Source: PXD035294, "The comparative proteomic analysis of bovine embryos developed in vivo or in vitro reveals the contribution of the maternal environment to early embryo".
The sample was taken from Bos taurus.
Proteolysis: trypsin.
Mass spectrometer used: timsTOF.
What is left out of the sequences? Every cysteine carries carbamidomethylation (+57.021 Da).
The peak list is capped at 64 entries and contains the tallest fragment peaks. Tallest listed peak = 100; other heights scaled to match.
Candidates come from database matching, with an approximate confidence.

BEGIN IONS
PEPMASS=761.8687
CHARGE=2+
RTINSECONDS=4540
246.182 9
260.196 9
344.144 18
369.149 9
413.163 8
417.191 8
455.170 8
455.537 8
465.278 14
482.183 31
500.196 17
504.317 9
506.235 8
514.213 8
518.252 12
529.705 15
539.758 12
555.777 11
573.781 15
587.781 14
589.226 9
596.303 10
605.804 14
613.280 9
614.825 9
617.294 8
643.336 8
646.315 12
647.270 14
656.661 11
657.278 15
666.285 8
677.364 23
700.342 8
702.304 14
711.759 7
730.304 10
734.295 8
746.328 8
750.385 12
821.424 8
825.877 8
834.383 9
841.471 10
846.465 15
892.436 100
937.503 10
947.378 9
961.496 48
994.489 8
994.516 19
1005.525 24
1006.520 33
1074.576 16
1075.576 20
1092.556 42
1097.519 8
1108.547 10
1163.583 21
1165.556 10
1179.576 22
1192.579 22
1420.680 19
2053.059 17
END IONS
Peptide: DVESSIESDMALVK (0.90)
Monoisotopic mass: 1521.7232 Da
Precursor error: -0.3 ppm
Matched intensity: 27%
Bonds covered: 5 of 13
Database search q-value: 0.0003
Species: Bos taurus
Stretches of unproven order: D1-E3, E7-L12, V13-K14
Peak identities: y2 at 246.182 | b3 at 344.144 | b4-H2O at 413.163 | b5-H2O at 500.196 | b6-H2O at 613.280 | y12-NH3++ at 646.315 | y8 at 892.436 | y9 at 1005.525 | y10 at 1092.556 | y11 at 1179.576
Probable second peptide in the scan: IITHPNFNGNTLDNDIMLIK, 3+, precursor 761.73. Ions: y2 at 260.196 | b4 at 465.278 | y4 at 504.317 | y8 at 961.496 | y9 at 1074.576 | b10 at 1108.547